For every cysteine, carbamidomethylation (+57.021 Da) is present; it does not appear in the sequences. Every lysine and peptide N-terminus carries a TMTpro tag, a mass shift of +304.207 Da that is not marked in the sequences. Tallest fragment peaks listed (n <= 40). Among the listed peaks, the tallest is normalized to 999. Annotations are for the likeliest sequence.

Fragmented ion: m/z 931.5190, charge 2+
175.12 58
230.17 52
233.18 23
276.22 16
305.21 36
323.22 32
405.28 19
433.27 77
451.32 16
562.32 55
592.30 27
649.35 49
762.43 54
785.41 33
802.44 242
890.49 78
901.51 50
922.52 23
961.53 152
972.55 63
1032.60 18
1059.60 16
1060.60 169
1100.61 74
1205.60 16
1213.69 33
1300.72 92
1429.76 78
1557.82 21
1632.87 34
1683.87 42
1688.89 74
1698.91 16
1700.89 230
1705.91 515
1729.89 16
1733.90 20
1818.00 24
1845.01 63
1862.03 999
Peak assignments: [(175.12, "y1"), (305.21, "whole tag"), (405.28, "a1"), (433.27, "b1"), (562.32, "b2"), (592.30, "y5"), (649.35, "b3"), (762.43, "b4"), (785.41, "y7-NH3"), (802.44, "y7"), (890.49, "b5"), (901.51, "y8"), (922.52, "precursor-H2O^2+"), (961.53, "b6"), (972.55, "y9"), (1032.60, "a7"), (1060.60, "b7"), (1100.61, "y10"), (1213.69, "y11"), (1300.72, "y12"), (1429.76, "y13"), (1862.03, "precursor")]
Candidate peptides: {"QESLQAVPITTSQR": "confident"}
Chemical formula: C73[13C]7H137N21[15N]2O27; Monoisotopic mass: 1861.0230 Da; Share of listed intensity explained: 67%; Bonds covered: 9 of 13; Protein match: Plectin isoform X1 (LOC103048428, A0A9F3QTW4); Order not fixed by the main ion series: P8-I9, T10-Q13

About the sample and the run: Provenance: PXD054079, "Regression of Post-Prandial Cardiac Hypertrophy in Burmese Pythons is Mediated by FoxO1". Organism of origin: Python bivittatus. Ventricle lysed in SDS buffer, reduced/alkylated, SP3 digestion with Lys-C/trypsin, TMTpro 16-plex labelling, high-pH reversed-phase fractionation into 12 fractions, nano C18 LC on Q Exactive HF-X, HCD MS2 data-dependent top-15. The sample: material: heart ventricle tissue; mixed: pooled feeding timepoints (TMT multiplex). Proteins were digested with trypsin. Mass spectrometer: Q Exactive HF-X. Processing: isotope clusters collapsed and converted to charge 1; other peaks left as measured.